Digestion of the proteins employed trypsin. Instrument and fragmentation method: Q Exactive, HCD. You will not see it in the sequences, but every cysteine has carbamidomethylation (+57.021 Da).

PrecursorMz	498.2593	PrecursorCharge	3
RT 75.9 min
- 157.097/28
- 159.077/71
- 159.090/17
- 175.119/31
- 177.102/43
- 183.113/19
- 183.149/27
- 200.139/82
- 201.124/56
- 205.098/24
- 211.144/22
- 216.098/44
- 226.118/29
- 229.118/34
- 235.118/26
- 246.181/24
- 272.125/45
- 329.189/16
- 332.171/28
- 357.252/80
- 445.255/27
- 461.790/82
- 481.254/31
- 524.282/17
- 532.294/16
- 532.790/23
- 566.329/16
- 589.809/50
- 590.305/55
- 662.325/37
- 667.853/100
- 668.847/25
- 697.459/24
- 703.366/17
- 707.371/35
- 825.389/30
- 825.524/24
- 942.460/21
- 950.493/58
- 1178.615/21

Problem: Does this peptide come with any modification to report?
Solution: Nope.

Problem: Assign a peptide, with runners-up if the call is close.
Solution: SAGVDIDKANEFVK
Posterior probability: 0.99

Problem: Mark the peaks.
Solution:
159.077	b2+
216.098	b3+
246.181	y2+
272.125	internal GVD
532.294	y9++
589.809	y10++
590.305	y10++ M+1
667.853	y12++
703.366	y13++
707.371	y6+
950.493	y8+
1178.615	y10+

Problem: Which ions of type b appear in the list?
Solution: b2 and b3.